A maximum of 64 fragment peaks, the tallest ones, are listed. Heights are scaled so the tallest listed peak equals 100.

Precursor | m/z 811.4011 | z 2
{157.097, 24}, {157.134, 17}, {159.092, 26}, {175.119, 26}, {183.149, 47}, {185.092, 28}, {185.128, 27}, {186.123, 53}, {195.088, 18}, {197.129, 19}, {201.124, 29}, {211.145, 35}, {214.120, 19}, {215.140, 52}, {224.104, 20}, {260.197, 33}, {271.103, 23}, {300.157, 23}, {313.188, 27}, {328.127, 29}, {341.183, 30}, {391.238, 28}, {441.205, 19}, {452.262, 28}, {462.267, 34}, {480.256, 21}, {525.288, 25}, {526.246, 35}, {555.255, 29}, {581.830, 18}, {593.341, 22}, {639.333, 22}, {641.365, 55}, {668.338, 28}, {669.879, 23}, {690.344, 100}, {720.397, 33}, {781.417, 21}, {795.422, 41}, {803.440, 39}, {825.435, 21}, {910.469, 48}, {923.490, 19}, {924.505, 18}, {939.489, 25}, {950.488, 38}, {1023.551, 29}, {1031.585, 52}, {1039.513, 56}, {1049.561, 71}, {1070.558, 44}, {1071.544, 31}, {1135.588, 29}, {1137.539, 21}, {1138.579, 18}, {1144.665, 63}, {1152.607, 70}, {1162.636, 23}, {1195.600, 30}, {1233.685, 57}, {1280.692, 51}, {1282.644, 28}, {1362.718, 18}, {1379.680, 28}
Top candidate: ELPSGVEELLNLGHD (90%)
Modifications: none; Explained intensity: 29%; Bond coverage: 12 of 14; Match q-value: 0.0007; Organism: Mus musculus; Residues the ladder does not order: E1-L2, H14-D15
What each peak is:
{157.097, 24} unknown, {157.134, 17} unknown, {159.092, 26} unknown, {175.119, 26} unknown, {183.149, 47} unknown, {185.092, 28} unknown, {185.128, 27} unknown, {186.123, 53} unknown, {195.088, 18} unknown, {197.129, 19} unknown, {201.124, 29} unknown, {211.145, 35} unknown, {214.120, 19} unknown, {215.140, 52} a2, {224.104, 20} unknown, {260.197, 33} unknown, {271.103, 23} y2, {300.157, 23} unknown, {313.188, 27} unknown, {328.127, 29} y3, {341.183, 30} int PSGV, {391.238, 28} unknown, {441.205, 19} y4, {452.262, 28} unknown, {462.267, 34} unknown, {480.256, 21} unknown, {525.288, 25} unknown, {526.246, 35} unknown, {555.255, 29} y5, {581.830, 18} unknown, {593.341, 22} unknown, {639.333, 22} unknown, {641.365, 55} unknown, {668.338, 28} y6, {669.879, 23} unknown, {690.344, 100} y13 2+, {720.397, 33} unknown, {781.417, 21} y7, {795.422, 41} unknown, {803.440, 39} unknown, {825.435, 21} unknown, {910.469, 48} y8, {923.490, 19} unknown, {924.505, 18} unknown, {939.489, 25} unknown, {950.488, 38} unknown, {1023.551, 29} unknown, {1031.585, 52} unknown, {1039.513, 56} y9, {1049.561, 71} b10-H2O, {1070.558, 44} unknown, {1071.544, 31} unknown, {1135.588, 29} unknown, {1137.539, 21} unknown, {1138.579, 18} y10, {1144.665, 63} unknown, {1152.607, 70} unknown, {1162.636, 23} unknown, {1195.600, 30} y11, {1233.685, 57} unknown, {1280.692, 51} unknown, {1282.644, 28} y12, {1362.718, 18} unknown, {1379.680, 28} y13

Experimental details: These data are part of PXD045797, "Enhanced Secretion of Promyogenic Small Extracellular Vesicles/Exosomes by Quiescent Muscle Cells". The sample material stems from Mus musculus. Enzymatic digestion was performed using trypsin. Fragmentation by HCD; spectra measured on Orbitrap Exploris 240.